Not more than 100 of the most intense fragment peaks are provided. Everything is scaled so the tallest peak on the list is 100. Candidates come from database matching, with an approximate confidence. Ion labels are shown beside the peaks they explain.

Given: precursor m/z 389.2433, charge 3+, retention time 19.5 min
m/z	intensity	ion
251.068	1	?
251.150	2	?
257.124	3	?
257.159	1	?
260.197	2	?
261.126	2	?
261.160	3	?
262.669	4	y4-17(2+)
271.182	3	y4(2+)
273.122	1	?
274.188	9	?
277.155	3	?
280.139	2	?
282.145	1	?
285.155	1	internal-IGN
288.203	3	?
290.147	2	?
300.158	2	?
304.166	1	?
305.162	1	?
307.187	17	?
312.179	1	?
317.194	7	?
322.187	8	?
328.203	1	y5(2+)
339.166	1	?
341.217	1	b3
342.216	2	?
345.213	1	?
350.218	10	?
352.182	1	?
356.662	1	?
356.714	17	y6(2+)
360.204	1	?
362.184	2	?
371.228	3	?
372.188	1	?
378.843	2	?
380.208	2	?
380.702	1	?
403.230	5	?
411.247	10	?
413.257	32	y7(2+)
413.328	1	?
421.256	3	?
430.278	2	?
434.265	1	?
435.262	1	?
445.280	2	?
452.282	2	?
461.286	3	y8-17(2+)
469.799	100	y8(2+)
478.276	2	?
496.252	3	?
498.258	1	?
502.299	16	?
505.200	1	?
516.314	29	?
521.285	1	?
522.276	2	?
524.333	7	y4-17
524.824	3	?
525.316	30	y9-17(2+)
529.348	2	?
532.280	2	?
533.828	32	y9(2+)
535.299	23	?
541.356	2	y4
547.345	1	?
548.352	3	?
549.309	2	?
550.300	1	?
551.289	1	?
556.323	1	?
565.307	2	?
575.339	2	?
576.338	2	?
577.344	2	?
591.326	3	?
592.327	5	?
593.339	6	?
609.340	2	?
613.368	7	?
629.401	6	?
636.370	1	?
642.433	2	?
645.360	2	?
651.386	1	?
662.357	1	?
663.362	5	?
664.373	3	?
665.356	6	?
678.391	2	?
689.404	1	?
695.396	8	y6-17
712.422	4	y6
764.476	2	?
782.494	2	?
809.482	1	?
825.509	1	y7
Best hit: VQLIGNPIRR (confidence 99%)
Chemical formula: C51H92N18O13
Precursor mass error: -0.9 ppm
Share of listed intensity explained: 46%
Bond coverage: 6 of 9
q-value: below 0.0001
Taxon: Myxococcus xanthus
Measured neutral mass: 1164.708 Da
Order not shown by the fragments: P7-R10

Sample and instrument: Species: Myxococcus xanthus DK 1622. Sample details: strain: DK1622 background; material: cells. Peptides were generated by digestion with trypsin. Instrument used: Orbitrap Exploris 480. Fragmentation used: HCD.